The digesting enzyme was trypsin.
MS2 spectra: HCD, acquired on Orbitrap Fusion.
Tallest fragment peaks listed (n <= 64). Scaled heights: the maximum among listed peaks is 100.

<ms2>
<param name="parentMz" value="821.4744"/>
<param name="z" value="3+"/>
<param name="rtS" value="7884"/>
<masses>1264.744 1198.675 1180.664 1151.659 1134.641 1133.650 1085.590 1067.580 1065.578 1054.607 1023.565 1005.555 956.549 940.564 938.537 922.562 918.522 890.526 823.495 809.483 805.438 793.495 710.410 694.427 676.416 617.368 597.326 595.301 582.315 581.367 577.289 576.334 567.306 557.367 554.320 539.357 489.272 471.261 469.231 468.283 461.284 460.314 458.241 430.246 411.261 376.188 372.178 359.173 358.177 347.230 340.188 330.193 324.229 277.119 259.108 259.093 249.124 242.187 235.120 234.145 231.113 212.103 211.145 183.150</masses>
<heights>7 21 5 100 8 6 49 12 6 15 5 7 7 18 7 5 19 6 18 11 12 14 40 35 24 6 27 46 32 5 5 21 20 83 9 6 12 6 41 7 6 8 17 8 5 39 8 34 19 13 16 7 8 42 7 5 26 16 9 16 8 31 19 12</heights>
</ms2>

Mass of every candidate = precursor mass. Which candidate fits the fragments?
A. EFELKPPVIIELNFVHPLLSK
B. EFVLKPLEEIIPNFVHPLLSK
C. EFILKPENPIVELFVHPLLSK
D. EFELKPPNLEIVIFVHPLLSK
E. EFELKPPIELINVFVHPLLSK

B.

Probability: 0.99
Identified fragments:
183.150 → int PL-28
211.145 → int PL
212.103 → int PN
234.145 → y2
235.120 → int HP
242.187 → int LK
249.124 → a2
259.093 → int EE
259.108 → b2-18
277.119 → b2
324.229 → int IIP
340.188 → int PLE
347.230 → y3
358.177 → b3-18
359.173 → int PNF
372.178 → int LEE
376.188 → b3
411.261 → int PLLS
458.241 → int PNFV
460.314 → y4
468.283 → int KPLE
469.231 → int PLEE
471.261 → b4-18
489.272 → b4
539.357 → y5-18
557.367 → y5
576.334 → y10^2+
582.315 → int PLEEI
595.301 → int PNFVH
617.368 → b5
676.416 → y6-18
694.427 → y6
793.495 → y7
922.562 → y8-18
938.537 → b8-18
940.564 → y8
956.549 → b8
1054.607 → y9
1067.580 → b9-18
1085.590 → b9
1133.650 → y10-18
1134.641 → y10-17
1151.659 → y10
1180.664 → b10-18
1198.675 → b10
1264.744 → y11